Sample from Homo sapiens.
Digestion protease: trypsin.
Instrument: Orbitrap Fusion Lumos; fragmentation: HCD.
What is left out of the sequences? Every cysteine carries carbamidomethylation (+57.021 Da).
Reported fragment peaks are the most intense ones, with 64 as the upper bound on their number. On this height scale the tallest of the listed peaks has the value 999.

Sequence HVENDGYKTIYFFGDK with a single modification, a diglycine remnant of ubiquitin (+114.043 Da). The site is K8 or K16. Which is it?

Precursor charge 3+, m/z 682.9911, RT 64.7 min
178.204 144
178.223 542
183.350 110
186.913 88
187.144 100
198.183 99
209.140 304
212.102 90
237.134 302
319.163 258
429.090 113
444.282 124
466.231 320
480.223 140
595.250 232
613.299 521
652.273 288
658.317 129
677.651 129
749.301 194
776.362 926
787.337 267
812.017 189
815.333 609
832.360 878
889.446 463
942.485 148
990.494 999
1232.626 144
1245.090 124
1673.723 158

The fragment evidence, y5 at 613.299, y6 at 776.362 and y8 at 990.494, agrees with K8 but not with K16. Site assignment: K8 (HVENDGYK[+114.0429]TIYFFGDK).

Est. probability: 99%
Assigned peaks: a2 = 209.140, b2 = 237.134, y3 = 319.163, y4 = 466.231, b4 = 480.223, b5 = 595.250, y5 = 613.299, b6 = 652.273, y6 = 776.362, a7 = 787.337, b7 = 815.333, y7 = 889.446, y8 = 990.494, y9 = 1232.626